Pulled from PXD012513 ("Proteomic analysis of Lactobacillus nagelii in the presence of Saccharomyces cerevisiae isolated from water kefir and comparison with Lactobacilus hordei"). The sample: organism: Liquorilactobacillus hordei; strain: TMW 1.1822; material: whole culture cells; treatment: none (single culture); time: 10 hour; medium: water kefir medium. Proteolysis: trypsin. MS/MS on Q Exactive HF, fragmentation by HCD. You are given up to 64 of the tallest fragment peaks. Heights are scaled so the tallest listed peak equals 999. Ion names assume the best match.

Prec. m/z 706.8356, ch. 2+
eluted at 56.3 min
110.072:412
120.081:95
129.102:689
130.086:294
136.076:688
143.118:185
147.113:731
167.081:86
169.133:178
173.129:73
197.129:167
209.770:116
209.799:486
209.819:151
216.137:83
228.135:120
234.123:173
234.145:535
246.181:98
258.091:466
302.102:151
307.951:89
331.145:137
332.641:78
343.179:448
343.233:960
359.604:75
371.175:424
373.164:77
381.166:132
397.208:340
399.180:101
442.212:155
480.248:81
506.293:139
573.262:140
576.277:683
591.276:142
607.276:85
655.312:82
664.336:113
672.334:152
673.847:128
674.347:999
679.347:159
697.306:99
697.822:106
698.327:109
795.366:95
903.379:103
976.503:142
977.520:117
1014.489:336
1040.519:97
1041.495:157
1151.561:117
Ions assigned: y1 = 147.113 | y2 = 234.145 | y3 = 397.208 | y8 = 1014.489 | y9 2+ = 576.277 | b3 = 399.180 | b7 = 903.379 | y1-H2O = 129.102 | y1-NH3 = 130.086 | y2-H2O = 216.137 | y7-NH3 2+ = 442.212 | b3-H2O = 381.166 | a2 = 234.123 | prec-H2O 2+ = 697.822 | prec-NH3 2+ = 698.327 | immonium H = 110.072 | immonium F = 120.081 | immonium Y = 136.076
Match: NFHNENFLYSK (prob. 99%)
Molecular formula: C65H89N17O19
Theoretical neutral mass: 1411.6521 Da
Explained intensity: 43%
Cleavages seen: 6 of 10
Protein: L-Rha 1,3-L-rhamnosyltransferase (BSQ49_04005, A0A3S6QT17)
Protein positions: 138-148
Stretches of unproven order: N1-F2, N4-F7